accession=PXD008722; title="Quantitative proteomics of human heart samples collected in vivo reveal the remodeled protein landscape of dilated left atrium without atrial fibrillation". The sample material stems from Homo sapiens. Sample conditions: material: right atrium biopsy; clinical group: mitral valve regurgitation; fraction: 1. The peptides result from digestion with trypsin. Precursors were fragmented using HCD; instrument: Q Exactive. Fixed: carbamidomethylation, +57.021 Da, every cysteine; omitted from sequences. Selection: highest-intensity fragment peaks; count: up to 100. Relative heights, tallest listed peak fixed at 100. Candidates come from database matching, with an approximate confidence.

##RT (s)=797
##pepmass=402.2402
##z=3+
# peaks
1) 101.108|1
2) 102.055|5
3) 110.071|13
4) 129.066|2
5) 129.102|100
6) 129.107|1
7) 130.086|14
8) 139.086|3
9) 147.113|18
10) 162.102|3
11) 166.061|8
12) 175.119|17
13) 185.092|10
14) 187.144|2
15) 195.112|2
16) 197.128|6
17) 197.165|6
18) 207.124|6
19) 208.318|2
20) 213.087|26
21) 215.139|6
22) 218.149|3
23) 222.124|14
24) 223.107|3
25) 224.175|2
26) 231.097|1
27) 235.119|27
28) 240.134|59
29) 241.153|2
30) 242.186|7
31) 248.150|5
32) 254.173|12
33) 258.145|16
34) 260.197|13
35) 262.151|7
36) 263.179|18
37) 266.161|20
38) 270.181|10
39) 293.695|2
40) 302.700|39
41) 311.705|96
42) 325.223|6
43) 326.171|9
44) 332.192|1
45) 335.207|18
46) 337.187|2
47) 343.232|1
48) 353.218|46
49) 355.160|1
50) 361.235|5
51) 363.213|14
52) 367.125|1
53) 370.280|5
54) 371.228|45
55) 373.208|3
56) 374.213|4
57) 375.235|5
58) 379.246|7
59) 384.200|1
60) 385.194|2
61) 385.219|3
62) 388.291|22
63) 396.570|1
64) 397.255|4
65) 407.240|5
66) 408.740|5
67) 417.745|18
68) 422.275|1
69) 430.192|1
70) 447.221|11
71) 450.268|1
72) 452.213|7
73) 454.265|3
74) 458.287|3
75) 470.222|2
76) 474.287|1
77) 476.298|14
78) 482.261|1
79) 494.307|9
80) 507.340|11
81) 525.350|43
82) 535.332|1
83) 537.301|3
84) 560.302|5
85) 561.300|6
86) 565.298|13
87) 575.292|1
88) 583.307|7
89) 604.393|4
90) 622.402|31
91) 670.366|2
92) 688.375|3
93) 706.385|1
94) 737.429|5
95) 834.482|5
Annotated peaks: y1 147.113; y2 260.197; y3 388.291; y4 525.350; y4²⁺ 263.179; y5 622.402; y5²⁺ 311.705; y6 737.429; y7 834.482; y7²⁺ 417.745; y8²⁺ 474.287; b2 258.145; b3 371.228; b5 583.307; y1-H2O 129.102; y1-NH3 130.086; y2-H2O 242.186; y3-H2O 370.280; y4-H2O 507.340; y7-H2O²⁺ 408.740; b2-H2O 240.134; b3-H2O 353.218; b4-H2O 450.268; b5-H2O 565.298; a1 102.055; a3 343.232; internal PD-CO 185.092; internal PH-CO 207.124; internal PD 213.087; internal PH 235.119; internal HK 266.161; internal IPD 326.171; internal PHK 363.213; internal HKL 379.246; internal KIPD 454.265; internal PHKL 476.298; internal PDPHK 575.292; internal PDPHKL 688.375; Imm-K 101.108; Imm-H 110.071
Putative peptide: EKIPDPHKLK
Match confidence: confident, 99%
Mods: none
Molecular formula: C55H93N15O15
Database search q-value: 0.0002
Protein match: Oxaloacetate tautomerase FAHD1, mitochondrial (FAHD1, Q6P587)
Taxon: Homo sapiens
Residues whose order the peaks leave open: E1-K2